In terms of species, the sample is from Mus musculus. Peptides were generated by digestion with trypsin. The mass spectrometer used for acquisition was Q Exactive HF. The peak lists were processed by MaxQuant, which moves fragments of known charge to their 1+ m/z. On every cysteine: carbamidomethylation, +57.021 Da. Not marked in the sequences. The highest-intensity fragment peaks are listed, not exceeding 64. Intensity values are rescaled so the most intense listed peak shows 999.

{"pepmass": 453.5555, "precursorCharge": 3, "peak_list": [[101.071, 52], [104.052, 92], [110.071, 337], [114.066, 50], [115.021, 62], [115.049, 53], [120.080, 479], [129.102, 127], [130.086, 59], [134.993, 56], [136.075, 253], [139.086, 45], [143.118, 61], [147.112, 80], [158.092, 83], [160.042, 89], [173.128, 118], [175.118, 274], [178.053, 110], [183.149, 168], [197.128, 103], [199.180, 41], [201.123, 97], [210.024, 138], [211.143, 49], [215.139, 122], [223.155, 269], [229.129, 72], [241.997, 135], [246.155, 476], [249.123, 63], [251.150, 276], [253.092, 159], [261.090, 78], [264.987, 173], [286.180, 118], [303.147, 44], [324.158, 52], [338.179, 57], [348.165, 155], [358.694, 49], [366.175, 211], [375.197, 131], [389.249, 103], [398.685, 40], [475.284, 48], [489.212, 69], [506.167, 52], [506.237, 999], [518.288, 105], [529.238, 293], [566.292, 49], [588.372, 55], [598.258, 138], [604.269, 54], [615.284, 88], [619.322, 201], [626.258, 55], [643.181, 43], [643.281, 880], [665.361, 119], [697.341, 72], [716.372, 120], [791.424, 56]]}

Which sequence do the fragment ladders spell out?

The precursor m/z of 453.5555 at charge 3+ translates to a neutral mass of 1357.645 Da.

The y ladder begins at 19.018 (water plus a proton) and is read from the C-terminus:
y1 175.118: +156.100 = R
y2 246.155: +71.037 = A
y3 375.197: +129.042 = E
y4 506.237: +131.040 = M
y5 619.322: +113.085 = L/I
y6 716.372: +97.050 = P
The last y ion falls 642.28 short of MH+, which corresponds to a gap (residues unknown)

b series, N-terminal residue first, counted from a proton (1.007):
b2 251.150: +250.143 = a gap consistent with H + L/I
b3 366.175: +115.025 = D
b4 529.238: +163.063 = Y
b5 643.281: +114.043 = N

That gives <250.143>DYNPLMEAR; these steps do not settle the rest. Mass does not tell L from I, so L stands for either.

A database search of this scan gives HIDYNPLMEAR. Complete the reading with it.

250.143: HI, 250.143 by calculation
The peptide's calculated mass is 1357.645 Da.

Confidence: near certain, 99%
Peak assignments:
m/z 104.05: Imm-M
m/z 110.07: Imm-H
m/z 136.08: Imm-Y
m/z 158.09: y1-NH3
m/z 175.12: y1
m/z 183.15: int(PL-CO)
m/z 211.14: int(PL)
m/z 223.16: a2
m/z 229.13: y2-NH3
m/z 246.16: y2
m/z 251.15: b2
m/z 261.09: int(ME)
m/z 338.18: a3
m/z 348.17: b3-H2O
m/z 358.69: y6++
m/z 366.18: b3
m/z 375.20: y3
m/z 489.21: y4-NH3
m/z 506.24: y4
m/z 529.24: b4
m/z 615.28: a5
m/z 619.32: y5
m/z 626.26: b5-NH3
m/z 643.28: b5
m/z 716.37: y6